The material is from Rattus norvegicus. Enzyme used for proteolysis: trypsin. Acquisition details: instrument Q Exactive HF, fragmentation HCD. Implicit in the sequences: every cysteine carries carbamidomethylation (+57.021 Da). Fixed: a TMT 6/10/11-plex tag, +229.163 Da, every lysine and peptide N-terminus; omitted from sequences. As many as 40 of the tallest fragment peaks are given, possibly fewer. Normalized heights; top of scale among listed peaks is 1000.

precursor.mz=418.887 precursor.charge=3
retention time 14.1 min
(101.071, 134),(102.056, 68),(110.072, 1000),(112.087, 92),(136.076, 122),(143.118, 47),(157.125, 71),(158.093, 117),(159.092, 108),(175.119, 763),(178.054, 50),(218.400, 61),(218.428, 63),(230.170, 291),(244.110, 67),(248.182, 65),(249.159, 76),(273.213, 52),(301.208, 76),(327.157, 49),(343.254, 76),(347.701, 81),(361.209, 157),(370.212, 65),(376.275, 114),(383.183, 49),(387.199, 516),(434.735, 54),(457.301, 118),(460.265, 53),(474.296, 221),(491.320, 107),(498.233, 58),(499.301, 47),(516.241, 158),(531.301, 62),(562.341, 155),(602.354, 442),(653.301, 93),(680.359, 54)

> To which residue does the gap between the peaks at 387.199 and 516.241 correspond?
Gap 129.042: glutamate (E), residue mass 129.043.

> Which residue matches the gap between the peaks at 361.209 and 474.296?
The interval measures 113.087 and matches leucine or isoleucine (L/I), residue mass 113.084.

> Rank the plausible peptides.
MLQHEPDR
Estimated probability: 99%

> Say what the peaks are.
m/z 175.119: y1
m/z 387.199: y3
m/z 516.241: y4
m/z 653.301: y5
m/z 327.157: y5++
m/z 361.209: b1
m/z 474.296: b2
m/z 602.354: b3
m/z 370.212: b4++
m/z 434.735: b5++
m/z 158.093: y1-NH3
m/z 498.233: y4-H2O
m/z 101.071: imm Q
m/z 102.056: imm E
m/z 110.072: imm H
m/z 112.087: imm R-NH3
m/z 230.170: tag ion

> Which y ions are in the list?
y1, y3, y4 and y5.

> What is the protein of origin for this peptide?
Protein pelota homolog (Pelo, Q5XIP1), residues 284 to 291.

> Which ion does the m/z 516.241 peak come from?
That's y4 at m/z 516.241, in other words the last 4 residues (EPDR), charge 1+.

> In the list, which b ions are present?
b1, b2, b3, b4 and b5.